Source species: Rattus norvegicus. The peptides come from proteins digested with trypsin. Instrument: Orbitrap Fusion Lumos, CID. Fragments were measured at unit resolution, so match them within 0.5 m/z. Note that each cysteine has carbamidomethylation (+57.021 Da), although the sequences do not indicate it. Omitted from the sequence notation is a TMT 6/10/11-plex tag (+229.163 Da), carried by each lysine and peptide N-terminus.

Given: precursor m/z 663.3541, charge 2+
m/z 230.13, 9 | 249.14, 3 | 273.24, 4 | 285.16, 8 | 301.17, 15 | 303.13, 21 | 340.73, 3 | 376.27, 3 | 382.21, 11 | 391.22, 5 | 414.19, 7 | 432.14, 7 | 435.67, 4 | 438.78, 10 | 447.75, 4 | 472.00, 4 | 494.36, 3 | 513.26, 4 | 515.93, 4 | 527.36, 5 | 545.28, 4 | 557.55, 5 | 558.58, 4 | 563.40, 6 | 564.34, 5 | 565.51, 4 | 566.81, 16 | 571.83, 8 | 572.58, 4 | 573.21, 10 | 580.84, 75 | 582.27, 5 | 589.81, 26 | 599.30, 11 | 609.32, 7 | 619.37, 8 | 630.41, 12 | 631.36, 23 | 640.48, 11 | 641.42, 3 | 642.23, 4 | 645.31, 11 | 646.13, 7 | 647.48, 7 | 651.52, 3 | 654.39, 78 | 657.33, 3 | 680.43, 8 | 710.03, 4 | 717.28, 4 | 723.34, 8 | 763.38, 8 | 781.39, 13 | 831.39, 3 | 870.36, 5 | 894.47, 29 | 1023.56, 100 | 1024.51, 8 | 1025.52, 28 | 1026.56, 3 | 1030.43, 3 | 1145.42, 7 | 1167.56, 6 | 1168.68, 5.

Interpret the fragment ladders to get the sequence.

The neutral mass calculated from the precursor m/z 663.3541 and charge 2+ is 1324.694 Da.

From the C-terminus, the y series, with water plus one proton (19.018) as its origin:
y2 303.13: +284.11 = tentatively F + H, or H + M(+15.99), or Q + R, order unknown
y3 432.14: +129.01 = E
y4 545.28: +113.14 = L/I
y6 717.28: +172.00 = tentatively A + T, or D + G, order unknown
y7 831.39: +114.11 = N
y9 1025.52: +194.13 = tentatively G + H, or P + P, order unknown
Remainder from the last y ion to MH+: 300.18 = A with the terminal +229.16

From the N-terminus, the b series, with one proton (1.007) as its origin:
b1 301.17: +300.16 = A with the terminal +229.16
b 609.32: +308.15 = a gap, left open
b 680.43: +71.11 = A
b 781.39: +100.96 = T
b 894.47: +113.08 = L/I
b 1023.56: +129.09 = E
From: last b ion; to: whole peptide (MH+ - H2O); difference: 284.13 = tentatively F + H, or H + M(+15.99), or Q + R, order unknown

These singly charged ions give only part of the sequence: A(194.13 Da)NATLE(284.11 Da). Mass does not tell L from I, so L stands for either.

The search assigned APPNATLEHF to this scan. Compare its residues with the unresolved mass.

The gap of 194.13 is PP, calculated 194.106.
The gap of 284.11 is HF, calculated 284.127.
The peptide's calculated mass is 1324.698 Da.

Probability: 0.99
Peak assignments: 303.13 [y2] | 432.14 [y3] | 545.28 [y4] | 717.28 [y6] | 831.39 [y7] | 1025.52 [y9] | 513.26 [y9 2+] | 301.17 [b1] | 609.32 [b4] | 680.43 [b5] | 781.39 [b6] | 894.47 [b7] | 1023.56 [b8] | 580.84 [b9 2+] | 285.16 [y2-H2O] | 414.19 [y3-H2O] | 763.38 [b6-H2O] | 273.24 [a1] | 654.39 [precursor-H2O 2+] | 1024.51 [b8 13C] | 1026.56 [y9 13C]